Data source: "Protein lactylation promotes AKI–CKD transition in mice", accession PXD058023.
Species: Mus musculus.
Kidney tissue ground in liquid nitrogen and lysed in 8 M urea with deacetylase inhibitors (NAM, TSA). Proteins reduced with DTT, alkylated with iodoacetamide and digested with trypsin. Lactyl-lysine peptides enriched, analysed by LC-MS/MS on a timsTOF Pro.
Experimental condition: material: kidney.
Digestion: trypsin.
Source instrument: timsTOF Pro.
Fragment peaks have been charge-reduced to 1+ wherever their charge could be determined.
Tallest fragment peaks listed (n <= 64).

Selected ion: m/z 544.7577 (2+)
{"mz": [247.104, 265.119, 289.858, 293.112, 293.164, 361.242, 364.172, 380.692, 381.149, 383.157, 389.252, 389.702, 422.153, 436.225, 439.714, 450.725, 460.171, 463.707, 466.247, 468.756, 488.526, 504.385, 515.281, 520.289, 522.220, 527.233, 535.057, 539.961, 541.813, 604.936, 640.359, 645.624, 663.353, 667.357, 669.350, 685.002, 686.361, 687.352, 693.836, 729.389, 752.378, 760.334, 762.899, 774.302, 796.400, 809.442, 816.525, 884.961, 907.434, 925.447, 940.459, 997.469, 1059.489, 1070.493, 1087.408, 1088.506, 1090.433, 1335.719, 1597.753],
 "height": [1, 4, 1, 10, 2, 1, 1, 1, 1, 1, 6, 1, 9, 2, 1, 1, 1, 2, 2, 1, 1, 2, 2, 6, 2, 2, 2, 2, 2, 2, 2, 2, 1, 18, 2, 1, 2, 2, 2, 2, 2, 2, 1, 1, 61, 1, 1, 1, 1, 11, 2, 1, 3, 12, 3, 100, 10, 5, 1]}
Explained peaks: {"389.252": "y2 +K[+86.0368]R", "520.289": "y3 +M", "667.357": "y4 +F", "796.400": "y5 +E", "925.447": "y6 +E", "293.112": "b2 +YE", "422.153": "b3 +E", "389.702": "y5-H2O 2+", "907.434": "y6-H2O", "265.119": "a2", "1088.506": "parent"}
Possible identities: {"YEEFMK[+86.0368]R": 0.90}
PTMs: hydroxyisobutyrylation on K6 | Formula: C49H73N11O15S | Calculated monoisotopic mass: 1087.5008 Da | Mass error: +0.0 ppm | Bonds covered: 5 of 6 | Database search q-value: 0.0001 | Protein match: Pyridine nucleotide-disulfide oxidoreductase domain-containing protein 2 (Pyroxd2, Q3U4I7) | Location: 162-168 | Species: Mus musculus | Order not fixed by the main ion series: K6-R7